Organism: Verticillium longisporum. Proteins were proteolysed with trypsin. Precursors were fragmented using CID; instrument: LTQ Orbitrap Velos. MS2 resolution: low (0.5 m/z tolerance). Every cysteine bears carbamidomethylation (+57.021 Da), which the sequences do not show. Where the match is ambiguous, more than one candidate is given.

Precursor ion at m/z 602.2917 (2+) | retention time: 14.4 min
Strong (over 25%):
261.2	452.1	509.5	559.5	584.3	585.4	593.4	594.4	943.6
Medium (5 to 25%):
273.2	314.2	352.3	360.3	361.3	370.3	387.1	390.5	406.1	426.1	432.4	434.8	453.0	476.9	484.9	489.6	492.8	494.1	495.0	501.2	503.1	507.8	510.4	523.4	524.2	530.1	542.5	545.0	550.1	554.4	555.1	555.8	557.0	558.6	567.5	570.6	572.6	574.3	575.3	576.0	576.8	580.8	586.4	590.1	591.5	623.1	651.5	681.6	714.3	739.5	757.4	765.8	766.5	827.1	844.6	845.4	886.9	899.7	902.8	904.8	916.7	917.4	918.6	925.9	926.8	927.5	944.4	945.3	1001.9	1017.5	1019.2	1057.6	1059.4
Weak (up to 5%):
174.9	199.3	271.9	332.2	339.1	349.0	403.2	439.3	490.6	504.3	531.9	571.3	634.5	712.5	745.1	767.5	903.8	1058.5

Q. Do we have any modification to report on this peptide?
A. Nope.

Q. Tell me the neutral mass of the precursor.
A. It comes to 1202.569 Da, via (m/z − 1.00728) × 2.

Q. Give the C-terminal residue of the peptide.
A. K (lysine).

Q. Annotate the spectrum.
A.
y2: 261.2
y3: 360.3
y4: 523.4
y5: 651.5
y7: 902.8
y7 2+: 452.1
y8: 1017.5
y8 2+: 509.5
b4: 439.3
b7: 844.6
b8: 943.6
b9: 1057.6
y5-NH3: 634.5
p-H2O 2+: 593.4
y7 isotope: 903.8
b8 isotope: 944.4
b9 isotope: 1058.5

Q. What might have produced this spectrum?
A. SVDHNQYVNK
Estimated confidence: 0.99